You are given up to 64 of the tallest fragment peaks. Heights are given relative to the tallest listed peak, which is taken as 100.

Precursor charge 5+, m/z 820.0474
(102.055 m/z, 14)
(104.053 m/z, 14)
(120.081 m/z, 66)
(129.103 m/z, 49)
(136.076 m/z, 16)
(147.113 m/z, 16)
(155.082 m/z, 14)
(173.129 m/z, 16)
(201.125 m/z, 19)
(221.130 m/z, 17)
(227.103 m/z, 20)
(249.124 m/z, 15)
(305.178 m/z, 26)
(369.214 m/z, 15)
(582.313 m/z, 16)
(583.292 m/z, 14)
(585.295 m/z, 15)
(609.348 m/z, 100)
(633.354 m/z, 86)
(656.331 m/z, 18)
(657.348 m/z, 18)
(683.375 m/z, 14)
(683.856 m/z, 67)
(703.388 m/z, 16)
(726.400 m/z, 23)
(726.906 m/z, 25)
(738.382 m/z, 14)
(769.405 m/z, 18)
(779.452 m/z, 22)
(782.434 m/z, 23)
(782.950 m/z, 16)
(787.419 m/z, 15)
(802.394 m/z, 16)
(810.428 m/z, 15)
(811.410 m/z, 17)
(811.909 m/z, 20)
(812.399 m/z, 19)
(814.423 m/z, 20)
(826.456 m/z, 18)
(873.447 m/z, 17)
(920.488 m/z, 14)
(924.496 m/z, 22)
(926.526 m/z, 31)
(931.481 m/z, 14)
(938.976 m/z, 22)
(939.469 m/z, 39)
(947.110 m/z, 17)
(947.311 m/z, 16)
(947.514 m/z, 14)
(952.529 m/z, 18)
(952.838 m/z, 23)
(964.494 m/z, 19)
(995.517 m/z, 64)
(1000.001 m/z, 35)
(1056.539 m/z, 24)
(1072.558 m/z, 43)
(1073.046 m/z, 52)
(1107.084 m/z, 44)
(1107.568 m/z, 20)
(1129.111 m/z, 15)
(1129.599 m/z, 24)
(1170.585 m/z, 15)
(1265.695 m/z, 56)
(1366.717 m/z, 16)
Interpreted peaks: 609.348 -> y5+; 305.178 -> y5++; 779.452 -> y7+; 926.526 -> y8+; 1265.695 -> y11+; 633.354 -> y11++; 726.400 -> y13++; 782.950 -> y14++; 826.456 -> y15++; 920.488 -> y17++; 585.295 -> b6+; 656.331 -> b7+; 769.405 -> b8+; 873.447 -> b16++; 938.976 -> b17++; 995.517 -> b18++; 1072.558 -> b20++; 1129.111 -> b21++; 1366.717 -> b26++; 155.082 -> internal-PG; 173.129 -> internal-SI-CO; 201.125 -> internal-SI; 227.103 -> internal-PE; 369.214 -> internal-PGIT; 102.055 -> imm E; 104.053 -> imm M; 120.081 -> imm F; 136.076 -> imm Y; 726.906 -> y13++ isotope
Putative peptide: GGEEVLALKKEGIEYEMIPGITSSISVPEIFGIPVTHR
Conf.: fairly confident, 90%
Theoretical neutral mass: 4095.1602 Da
Mass error: +9.9 ppm
Bond coverage: 16 of 37
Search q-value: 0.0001
Observed mass: 4095.201 Da
Residues whose order the peaks leave open: G1-L6, K9-E16, P19-G20, T22-S23, P28-I30, G32-I33, P34-R38

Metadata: Species listed for the study: Nitratidesulfovibrio vulgaris str. Hildenborough and Methanococcus maripaludis S2. Enzyme: trypsin. Instrument: Orbitrap Exploris 480; fragmentation: HCD.